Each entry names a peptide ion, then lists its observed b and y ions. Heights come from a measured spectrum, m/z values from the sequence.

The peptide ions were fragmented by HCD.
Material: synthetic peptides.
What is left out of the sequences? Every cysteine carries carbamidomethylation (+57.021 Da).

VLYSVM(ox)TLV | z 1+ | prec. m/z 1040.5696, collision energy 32
213.1598 ... 100 (b2)
231.1703 ... 9 (y2)
376.2231 ... 39 (b3)
463.2551 ... 70 (b4)
479.2534 ... 43 (y4)
562.3235 ... 27 (b5)
578.3218 ... 6 (y5)
709.3589 ... 21 (b6)
810.4066 ... 31 (b7)
923.4907 ... 10 (b8)

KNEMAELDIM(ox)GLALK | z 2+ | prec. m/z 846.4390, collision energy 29
147.1128 ... 68 (y1)
243.1452 ... 20 (b2)
260.1969 ... 73 (y2)
331.2340 ... 87 (y3)
372.1878 ... 58 (b3)
501.3395 ... 47 (y5)
503.2282 ... 45 (b4)
574.2654 ... 42 (b5)
624.7836 ... 18 (b11 2+)
648.3749 ... 20 (y6)
681.3256 ... 13 (b12 2+)
703.3079 ... 45 (b6)
761.4590 ... 83 (y7)
816.3920 ... 65 (b7)
876.4859 ... 67 (y8)
931.4189 ... 65 (b8)
989.5700 ... 82 (y9)
1044.5031 ... 43 (b9)
1118.6125 ... 91 (y10)
1189.6497 ... 100 (y11)
1248.5599 ... 13 (b11)
1320.6902 ... 55 (y12)
1361.6439 ... 20 (b12)
1432.6810 ... 19 (b13)
1449.7328 ... 32 (y13)
1563.7756 ... 46 (y14)

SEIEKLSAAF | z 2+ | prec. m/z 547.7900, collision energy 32
166.0863 ... 100 (y1)
217.0819 ... 81 (b2)
237.1234 ... 35 (y2)
308.1605 ... 2 (y3)
330.1660 ... 10 (b3)
394.2134 ... 1 (b7 2+)
395.1925 ... 2 (y4)
429.7320 ... 1 (b8 2+)
439.7527 ... 4 (y8 2+)
459.2086 ... 8 (b4)
508.2766 ... 3 (y5)
587.3035 ... 4 (b5)
636.3715 ... 23 (y6)
700.3876 ... 9 (b6)
765.4141 ... 39 (y7)
787.4196 ... 8 (b7)
858.4567 ... 17 (b8)
878.4982 ... 46 (y8)
929.4938 ... 13 (b9)
1007.5408 ... 1 (y9)

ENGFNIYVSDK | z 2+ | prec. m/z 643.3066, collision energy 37
147.1128 ... 54 (y1)
244.0928 ... 7 (b2)
262.1397 ... 26 (y2)
301.1143 ... 7 (b3)
349.1718 ... 100 (y3)
448.2402 ... 52 (y4)
611.3035 ... 73 (y5)
724.3876 ... 21 (y6)
838.4305 ... 27 (y7)
985.4989 ... 7 (y8)
1042.5204 ... 14 (y9)

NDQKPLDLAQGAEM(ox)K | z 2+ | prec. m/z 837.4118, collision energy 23
147.1128 ... 2 (y1)
230.0771 ... 7 (b2)
294.1482 ... 14 (y2)
358.1357 ... 37 (b3)
423.1908 ... 3 (y3)
486.2307 ... 24 (b4)
551.2494 ... 13 (y5)
658.8476 ... 17 (y12 2+)
679.3079 ... 8 (y6)
696.3675 ... 7 (b6)
722.8768 ... 83 (y13 2+)
750.3451 ... 11 (y7)
780.3903 ... 3 (y14 2+)
811.3945 ... 27 (b7)
863.4291 ... 24 (y8)
924.4785 ... 6 (b8)
978.4561 ... 9 (y9)
995.5156 ... 7 (b9)
1123.5742 ... 9 (b10)
1188.5929 ... 100 (y11)
1316.6879 ... 3 (y12)
1380.6754 ... 6 (b13)